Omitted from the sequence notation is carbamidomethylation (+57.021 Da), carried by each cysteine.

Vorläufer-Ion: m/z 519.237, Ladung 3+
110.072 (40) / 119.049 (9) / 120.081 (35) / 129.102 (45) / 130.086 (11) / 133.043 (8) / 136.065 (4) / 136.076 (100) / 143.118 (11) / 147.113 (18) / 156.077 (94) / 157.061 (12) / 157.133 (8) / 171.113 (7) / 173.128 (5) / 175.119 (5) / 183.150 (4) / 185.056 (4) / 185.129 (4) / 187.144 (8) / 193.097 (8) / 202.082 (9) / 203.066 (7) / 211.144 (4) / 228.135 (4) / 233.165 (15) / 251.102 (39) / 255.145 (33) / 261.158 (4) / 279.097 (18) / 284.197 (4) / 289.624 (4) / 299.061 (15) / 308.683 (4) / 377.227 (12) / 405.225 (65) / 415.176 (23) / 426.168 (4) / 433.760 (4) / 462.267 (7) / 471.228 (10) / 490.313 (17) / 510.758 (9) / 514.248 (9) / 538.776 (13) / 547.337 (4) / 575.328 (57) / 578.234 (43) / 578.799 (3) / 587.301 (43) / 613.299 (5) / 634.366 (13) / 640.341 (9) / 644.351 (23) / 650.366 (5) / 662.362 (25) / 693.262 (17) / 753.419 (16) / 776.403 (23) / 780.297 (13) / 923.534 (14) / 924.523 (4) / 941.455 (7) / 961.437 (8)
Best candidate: RTFLGSNSDYCVH (very high, 99%)
Modified residues: only the fixed ones; Theoretical neutral mass: 1554.6885 Da; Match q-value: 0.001; From protein: UspA domain-containing protein (NEMVEDRAFT_v1g244537, A7SDN9); Location: 142-154; Species: Nematostella vectensis; Observed mass: 1554.689 Da; Termini: one end was not made by the enzyme; Residues whose order the peaks leave open: R1-F3, L4-G5
Matched peaks:
m/z 110.07: imm H
m/z 120.08: imm F
m/z 133.04: imm C(cam)
m/z 136.08: imm Y
m/z 143.12: int LG-CO
m/z 156.08: y1+
m/z 171.11: int LG
m/z 185.06: int SD-H2O
m/z 202.08: int SN
m/z 203.07: int SD
m/z 233.17: int FL-CO
m/z 251.10: int DY-CO
m/z 255.15: y2+
m/z 261.16: int FL
m/z 279.10: int DY
m/z 289.62: y4++
m/z 377.23: a3+
m/z 405.23: b3+
m/z 415.18: y3+
m/z 547.34: a5+
m/z 575.33: b5+
m/z 578.23: y4+
m/z 634.37: a6+
m/z 644.35: b6-H2O+
m/z 662.36: b6+
m/z 693.26: y5+
m/z 776.40: b7+
m/z 780.30: y6+
m/z 961.44: b9-NH3+

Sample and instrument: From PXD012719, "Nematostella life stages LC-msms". Organism of origin: Nematostella vectensis. The digestion used trypsin. The fragmentation method was HCD, and the measurements were made on Q Exactive.